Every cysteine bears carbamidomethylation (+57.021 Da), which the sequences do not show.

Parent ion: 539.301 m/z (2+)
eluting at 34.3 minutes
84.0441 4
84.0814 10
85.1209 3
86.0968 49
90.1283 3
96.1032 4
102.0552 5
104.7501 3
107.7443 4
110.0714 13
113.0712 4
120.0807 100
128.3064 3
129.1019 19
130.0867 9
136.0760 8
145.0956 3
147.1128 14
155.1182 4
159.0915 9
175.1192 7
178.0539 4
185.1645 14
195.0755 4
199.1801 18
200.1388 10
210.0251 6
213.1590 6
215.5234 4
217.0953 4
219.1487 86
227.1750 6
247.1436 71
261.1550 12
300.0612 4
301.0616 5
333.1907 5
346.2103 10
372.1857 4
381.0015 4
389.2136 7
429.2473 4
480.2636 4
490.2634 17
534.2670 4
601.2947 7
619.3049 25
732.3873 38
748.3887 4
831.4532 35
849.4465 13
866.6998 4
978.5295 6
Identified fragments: Imm-E-H2O 84.0441, Imm-K-NH3 84.0814, Imm-L/I 86.0968, Imm-E 102.0552, Imm-F 120.0807, y1-H2O 129.1019, y1-NH3 130.0867, y1 147.1128, VI-CO internal 185.1645, VI internal 213.1590, a2 219.1487, b2 247.1436, y3 261.1550, b3 346.2103, y4-NH3 372.1857, y4 389.2136, y5 490.2634, y6-H2O 601.2947, y6 619.3049, y7 732.3873, y8 831.4532, y9 978.5295
Putative peptide: VFVIETQGGK
How sure: confident
Elemental formula: C49H80N12O15; Theoretical neutral mass: 1076.5866 Da; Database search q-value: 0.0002; Measured neutral mass: 1076.587 Da; Order taken from the database: none

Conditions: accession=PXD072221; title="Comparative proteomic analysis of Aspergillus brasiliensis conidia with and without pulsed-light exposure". The sample was taken from Aspergillus brasiliensis CBS 101740. Experimental condition: strain: CBS 101740; material: conidia; treatment: untreated control; dose: 0 J/cm2. enzyme=trypsin. The experiment used Q Exactive HF as its mass spectrometer.